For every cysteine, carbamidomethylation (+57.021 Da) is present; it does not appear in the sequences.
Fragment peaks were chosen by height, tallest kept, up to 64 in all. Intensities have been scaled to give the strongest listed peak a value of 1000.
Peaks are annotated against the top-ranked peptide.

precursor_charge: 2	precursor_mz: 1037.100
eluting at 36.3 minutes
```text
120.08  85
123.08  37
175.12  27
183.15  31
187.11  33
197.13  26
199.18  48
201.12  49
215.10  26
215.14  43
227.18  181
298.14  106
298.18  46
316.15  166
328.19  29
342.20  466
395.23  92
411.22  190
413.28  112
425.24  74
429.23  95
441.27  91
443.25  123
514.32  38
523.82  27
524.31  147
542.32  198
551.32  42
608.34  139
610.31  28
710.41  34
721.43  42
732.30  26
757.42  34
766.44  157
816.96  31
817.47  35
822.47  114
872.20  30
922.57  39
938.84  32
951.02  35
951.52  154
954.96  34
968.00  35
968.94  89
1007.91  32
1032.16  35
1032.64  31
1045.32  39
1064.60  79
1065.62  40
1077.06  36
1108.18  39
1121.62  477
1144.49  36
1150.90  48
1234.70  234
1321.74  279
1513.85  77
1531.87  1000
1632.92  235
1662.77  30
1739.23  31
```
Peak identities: y3 +FTK = 395.23, y5 +GV = 551.32, y6 +G = 608.34, y7 +L = 721.43, y8 +T = 822.47, y9 +E = 951.52, y10 +I = 1064.60, y11 +G = 1121.62, y12 +L = 1234.70, y13 +S = 1321.74, y15 +PL = 1531.87, y15(2+) = 766.44, y16 +T = 1632.92, y16(2+) = 816.96, b2 +LL = 227.18, b3 +D = 342.20, b4 +V = 441.27, b5 +T = 542.32, y15-18 = 1513.85, b5-18 = 524.31, a2 = 199.18, a4 = 413.28, a5 = 514.32, internal DV-28 = 187.11, internal TL-18 = 197.13, internal VT = 201.12, internal DV = 215.10, internal TL = 215.14, internal DVT-18 = 298.14, internal VTP = 298.18, internal DVT = 316.15, internal LDV = 328.19, internal LDVT = 429.23, Imm-F = 120.08
Top hit: LLDVTPLSLGIETLGGVFTK (very high)
Monoisotopic mass: 2072.1769 Da
Matched intensity: 79%
Protein match: Stress-70 protein, mitochondrial (HSPA9, P38646)
Location: 437-456
Protein's organism: Homo sapiens
Neutral mass: 2072.185 Da
Stretches of unproven order: P6-L7, G16-V17, F18-K20

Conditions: Organism: Homo sapiens. Recorded for this sample: run type: fraction series; strain: HEK293; material: cells; fraction: 07. MS2 fragmentation method: HCD.